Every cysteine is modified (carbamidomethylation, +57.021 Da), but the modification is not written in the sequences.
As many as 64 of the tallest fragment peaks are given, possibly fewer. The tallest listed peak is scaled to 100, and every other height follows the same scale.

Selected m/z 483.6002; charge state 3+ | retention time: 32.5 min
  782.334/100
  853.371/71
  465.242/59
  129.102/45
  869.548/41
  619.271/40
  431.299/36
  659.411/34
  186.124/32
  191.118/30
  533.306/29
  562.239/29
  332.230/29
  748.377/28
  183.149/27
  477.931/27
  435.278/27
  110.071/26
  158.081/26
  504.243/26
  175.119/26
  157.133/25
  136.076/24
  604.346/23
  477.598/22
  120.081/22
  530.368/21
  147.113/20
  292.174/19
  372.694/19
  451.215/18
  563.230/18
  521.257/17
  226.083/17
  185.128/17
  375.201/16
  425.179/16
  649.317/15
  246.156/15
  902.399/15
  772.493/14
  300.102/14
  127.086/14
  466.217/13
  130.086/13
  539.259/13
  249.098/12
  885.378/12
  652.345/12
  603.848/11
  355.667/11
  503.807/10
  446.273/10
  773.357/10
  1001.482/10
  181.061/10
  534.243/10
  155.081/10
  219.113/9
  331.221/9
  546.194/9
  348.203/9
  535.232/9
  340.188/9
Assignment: QNAEHPIEVVGKK
Chance of being right: 99%
Chemical formula: C63H105N19O20 | Bond coverage: 9 of 12 | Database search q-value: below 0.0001 | Protein: Ketol-acid reductoisomerase (NADP(+)) (ilvC, P9WKJ7) | Protein positions: 309-321 | Neutral mass: 1447.779 Da | Residues the ladder does not order: Q1-N2, A3-E4, G11-K12
Assigned peaks: imm. H 110.071 | y1-H2O 129.102 | y1-NH3 130.086 | y1 147.113 | b2-NH3 226.083 | y3 332.230 | int(PIE) 340.188 | int(HPI) 348.203 | b4-H2O 425.179 | y4 431.299 | y8 2+ 435.278 | b8-H2O 2+ 451.215 | precursor-H2O 3+ 477.598 | precursor-NH3 3+ 477.931 | y9 2+ 503.807 | y5 530.368 | b5-H2O 562.239 | y11 2+ 603.848 | y6 659.411 | y7 772.493 | b7-NH3 773.357 | y8 869.548 | b8-NH3 902.399

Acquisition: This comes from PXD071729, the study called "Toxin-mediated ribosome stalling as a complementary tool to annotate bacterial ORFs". Sample organism: Mycobacterium tuberculosis H37Rv. Digest: trypsin. Instrument for these spectra: Orbitrap Eclipse.